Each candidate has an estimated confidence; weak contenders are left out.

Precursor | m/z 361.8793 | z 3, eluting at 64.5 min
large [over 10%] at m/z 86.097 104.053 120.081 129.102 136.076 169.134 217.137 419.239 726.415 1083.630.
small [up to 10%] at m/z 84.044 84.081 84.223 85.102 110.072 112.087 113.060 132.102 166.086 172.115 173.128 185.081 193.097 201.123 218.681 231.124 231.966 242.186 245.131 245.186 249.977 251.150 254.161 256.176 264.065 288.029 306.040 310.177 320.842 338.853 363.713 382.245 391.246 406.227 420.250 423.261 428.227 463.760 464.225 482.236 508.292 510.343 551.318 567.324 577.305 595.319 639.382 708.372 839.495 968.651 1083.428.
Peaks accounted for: 84.044 [imm(E-18)]; 84.081 [imm(K-17)]; 86.097 [imm(L/I)]; 104.053 [imm(M)]; 110.072 [imm(H)]; 132.102 [y(1)]; 173.128 [int. LS-28]; 201.123 [int. LS]; 217.137 [a(2)]; 245.131 [b(2)]; 245.186 [y(2)]; 251.150 [int. HL]; 363.713 [y(6)(2+)]; 382.245 [y(3)]; 420.250 [y(7)(2+)]; 482.236 [int. SEKH]; 510.343 [y(4)]; 639.382 [y(5)]; 726.415 [y(6)]; 839.495 [y(7)]; 1083.630 [precursor]
ID: IMLSEKHLI
How sure: 99%
Close rivals: none in contention
Monoisotopic mass: 1082.6158 Da
Protein's organism: Homo sapiens
Measured neutral mass: 1082.616 Da
Residues the ladder does not order: I1-M2

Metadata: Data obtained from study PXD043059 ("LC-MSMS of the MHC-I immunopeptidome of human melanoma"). The sample comes from Homo sapiens. Sample details: extract: MHC class I immunoprecipitated peptides. No protease was used to prepare these peptides. Analysis was carried out on orbitrap.